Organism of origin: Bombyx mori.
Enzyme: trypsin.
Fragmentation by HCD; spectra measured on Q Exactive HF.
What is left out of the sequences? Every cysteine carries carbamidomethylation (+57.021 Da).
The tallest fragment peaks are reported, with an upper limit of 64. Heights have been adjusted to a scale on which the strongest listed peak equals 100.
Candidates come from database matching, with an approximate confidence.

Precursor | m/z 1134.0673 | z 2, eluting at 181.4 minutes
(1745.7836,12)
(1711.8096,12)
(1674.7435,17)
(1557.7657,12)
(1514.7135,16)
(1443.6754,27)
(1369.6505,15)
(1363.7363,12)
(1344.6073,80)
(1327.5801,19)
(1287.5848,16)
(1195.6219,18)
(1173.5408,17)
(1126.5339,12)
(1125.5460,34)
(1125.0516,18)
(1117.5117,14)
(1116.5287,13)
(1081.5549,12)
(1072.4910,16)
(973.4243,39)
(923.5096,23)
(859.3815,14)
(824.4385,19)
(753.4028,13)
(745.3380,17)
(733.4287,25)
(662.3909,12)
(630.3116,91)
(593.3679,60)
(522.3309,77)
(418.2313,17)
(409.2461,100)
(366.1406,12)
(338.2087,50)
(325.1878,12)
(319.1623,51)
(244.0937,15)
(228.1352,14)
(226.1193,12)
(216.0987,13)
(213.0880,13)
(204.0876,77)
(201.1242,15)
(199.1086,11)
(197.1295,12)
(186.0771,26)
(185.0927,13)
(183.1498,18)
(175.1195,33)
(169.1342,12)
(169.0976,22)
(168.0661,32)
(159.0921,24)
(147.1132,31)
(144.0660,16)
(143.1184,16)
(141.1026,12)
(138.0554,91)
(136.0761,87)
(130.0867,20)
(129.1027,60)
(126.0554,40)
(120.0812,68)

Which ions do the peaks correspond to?
409.2461 -> b4, 630.3116 -> y6, 1344.6073 -> y13, 522.3309 -> b5, 593.3679 -> b6, 129.1027 -> y1-H2O, 319.1623 -> y3, 338.2087 -> b3, 973.4243 -> y9, 1125.5460 -> precursor-NH3^2+, 147.1132 -> y1, 1443.6754 -> y14, 923.5096 -> b9, 130.0867 -> y1-NH3, 824.4385 -> b8, 1327.5801 -> y13-NH3, 1125.0516 -> precursor-H2O^2+, 1195.6219 -> b12, 1674.7435 -> y16, 745.3380 -> y7, 418.2313 -> y4, 1173.5408 -> y11, 1287.5848 -> y12, 1072.4910 -> y10, 1514.7135 -> y15, 201.1242 -> int TV, 228.1352 -> int AVG, 859.3815 -> y8, 213.0880 -> int DP, 753.4028 -> b7, 216.0987 -> int NT, 185.0927 -> int DP-CO, 1745.7836 -> y17, 197.1295 -> a2

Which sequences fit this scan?
(-17.03)-QIIALACAVGNTVNNDPDVGDK
Certainty: high, 99%